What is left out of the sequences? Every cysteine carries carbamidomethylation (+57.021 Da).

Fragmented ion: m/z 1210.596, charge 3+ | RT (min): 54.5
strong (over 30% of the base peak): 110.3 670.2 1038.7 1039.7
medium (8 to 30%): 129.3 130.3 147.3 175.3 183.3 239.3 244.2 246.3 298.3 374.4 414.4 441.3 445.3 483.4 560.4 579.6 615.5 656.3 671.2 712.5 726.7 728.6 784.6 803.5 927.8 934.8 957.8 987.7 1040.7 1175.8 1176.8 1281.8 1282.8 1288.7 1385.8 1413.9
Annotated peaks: 1038.7 = y(10), 1039.7 = y(10) isotope, 110.3 = imm(H), 246.3 = y(2), 1175.8 = y(11), 712.5 = b(7)-18, 414.4 = y(4), 1176.8 = y(11) isotope, 175.3 = y(1), 1288.7 = b(11), 615.5 = y(6), 728.6 = y(7), 1385.8 = y(13), 934.8 = y(18)^2
Candidate: MAEGPFPEHYEPFETPLGTNPLHPNVISNPAAR
Confidence: 0.90
PTMs: none
Molecular formula: C164H241N43O49S
Matched intensity: 47%
Backbone bonds with an ion: 10 of 32
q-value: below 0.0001
Measured neutral mass: 3628.766 Da
Order not shown by the fragments: M1-E11, P12-T15, P16-N20, P21-L22, P24-V26, S28-N29, P30-A31

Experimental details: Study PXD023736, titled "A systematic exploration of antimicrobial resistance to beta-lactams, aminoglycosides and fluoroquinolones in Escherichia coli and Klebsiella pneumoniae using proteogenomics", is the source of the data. Origin (species): Escherichia coli. Overnight Mueller-Hinton II broth cultures pelleted; lysis in deoxycholate buffer with heat and sonication, reduction, alkylation, acetone precipitation, trypsin digestion; nano-LC C18 90-min gradient, Orbitrap Fusion Lumos DDA, HCD with ion trap MS/MS. The sample: material: cell pellet; medium: Mueller-Hinton II broth; time: overnight culture. Digestion was done with trypsin. Spectra were recorded on Orbitrap Fusion Lumos using HCD fragmentation. Fragments were measured at unit resolution, so match them within 0.5 m/z.